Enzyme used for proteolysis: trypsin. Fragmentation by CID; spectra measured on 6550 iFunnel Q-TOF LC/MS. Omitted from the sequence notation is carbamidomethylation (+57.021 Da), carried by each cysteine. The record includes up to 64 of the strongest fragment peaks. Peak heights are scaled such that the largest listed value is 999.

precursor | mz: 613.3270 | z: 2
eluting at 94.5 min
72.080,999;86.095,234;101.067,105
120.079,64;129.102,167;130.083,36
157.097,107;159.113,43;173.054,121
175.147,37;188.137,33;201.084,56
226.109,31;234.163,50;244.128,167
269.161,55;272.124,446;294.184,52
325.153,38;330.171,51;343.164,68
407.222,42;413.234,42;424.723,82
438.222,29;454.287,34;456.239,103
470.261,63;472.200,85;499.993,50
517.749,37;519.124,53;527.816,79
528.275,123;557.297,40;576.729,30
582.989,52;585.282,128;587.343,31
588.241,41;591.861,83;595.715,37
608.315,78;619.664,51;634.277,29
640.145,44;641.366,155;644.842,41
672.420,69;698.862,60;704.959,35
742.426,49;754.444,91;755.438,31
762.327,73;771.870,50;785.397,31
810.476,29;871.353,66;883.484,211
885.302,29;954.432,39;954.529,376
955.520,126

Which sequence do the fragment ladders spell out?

For precursor m/z 613.3270 and charge 2+: neutral mass 1224.639 Da.

y series | from C-terminus | start H2O + H+ (19.018):
y2 294.184: +275.166 = tentatively F + K, order unknown
y4 528.275: +234.091 = tentatively A + Y, or F + S, order unknown
y5 641.366: +113.091 = L/I
y6 754.444: +113.078 = L/I
y7 883.484: +129.040 = E
y8 954.529: +71.045 = A
What remains between the final y ion and the whole peptide (MH+)? 271.12 = tentatively D + R, order unknown

b series, read from the N-terminus, beginning at a proton (1.007):
b2 173.054: +172.047 = tentatively D + G, order unknown
b3 272.124: +99.070 = V
b4 343.164: +71.040 = A
b5 472.200: +129.036 = E
b6 585.282: +113.082 = L/I
b8 785.397: +200.115 = tentatively L/I + S, or T + V, order unknown
From the end of the b ladder to the whole peptide (MH+, less water): 422.24 = an unresolved gap

From b 785.397, y 528.275 and the neutral mass: 87.02 = S
From b 785.397, y 294.184 and the neutral mass: 147.07 = F

Sequence with mass gaps: [172.047 Da]VAELLSF[275.166 Da]. L is written for L/I.

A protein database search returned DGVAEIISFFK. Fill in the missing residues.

- DG: calculated 172.048, observed 172.047
- FK: calculated 275.163, observed 275.166
Calculated mass 1224.639 Da; observed 1224.639 Da.

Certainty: 0.99
Marked peaks: 72.080 (imm. V), 86.095 (imm. L/I), 120.079 (imm. F), 129.102 (y1-H2O), 130.083 (y1-NH3), 157.097 (int GV), 173.054 (b2), 201.084 (int AE), 244.128 (a3), 272.124 (b3), 294.184 (y2), 325.153 (b4-H2O), 343.164 (b4), 413.234 (int VAEI), 472.200 (b5), 528.275 (y4), 585.282 (b6), 641.366 (y5), 754.444 (y6), 785.397 (b8), 883.484 (y7), 954.529 (y8)